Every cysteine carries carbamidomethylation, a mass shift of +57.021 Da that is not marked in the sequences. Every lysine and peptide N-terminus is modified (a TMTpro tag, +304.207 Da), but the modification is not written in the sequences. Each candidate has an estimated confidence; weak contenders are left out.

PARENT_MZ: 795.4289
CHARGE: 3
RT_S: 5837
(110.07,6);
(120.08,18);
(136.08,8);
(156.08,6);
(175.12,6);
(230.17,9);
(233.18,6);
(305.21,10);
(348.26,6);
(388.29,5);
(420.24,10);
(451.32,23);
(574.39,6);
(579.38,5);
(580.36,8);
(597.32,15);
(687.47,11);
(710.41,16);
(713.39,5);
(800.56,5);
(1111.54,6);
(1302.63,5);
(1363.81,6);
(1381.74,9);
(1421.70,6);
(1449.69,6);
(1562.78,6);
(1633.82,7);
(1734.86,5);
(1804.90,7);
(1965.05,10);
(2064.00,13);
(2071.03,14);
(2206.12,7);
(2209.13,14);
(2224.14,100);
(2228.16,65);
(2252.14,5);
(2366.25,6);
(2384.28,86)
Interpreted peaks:
2384.28 p
451.32 y1
120.08 Imm-F
1965.05 y15
305.21 cleaved tag
420.24 b1
136.08 Imm-Y
1633.82 b11
1562.78 b10
1449.69 b9
1421.70 a9
1734.86 b12
1302.63 b8
579.38 y3
Assignment: DINQEVYNFLATAGAK and a sodium ion in place of a proton (+21.982 Da), position not fixed by the fragments (prob. 90%)
Source protein: Aconitate hydratase, mitochondrial (Aco2, Q9ER34)
Taxon: Rattus norvegicus
Observed mass: 2383.265 Da

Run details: Biological source: Rattus norvegicus. Recorded for this sample: material: hippocampus; time: aged (70 weeks old at start); tmt mix: ethanol gavage and water gavage rats; fraction: 12. Protease used: trypsin. Measured on Q Exactive HF.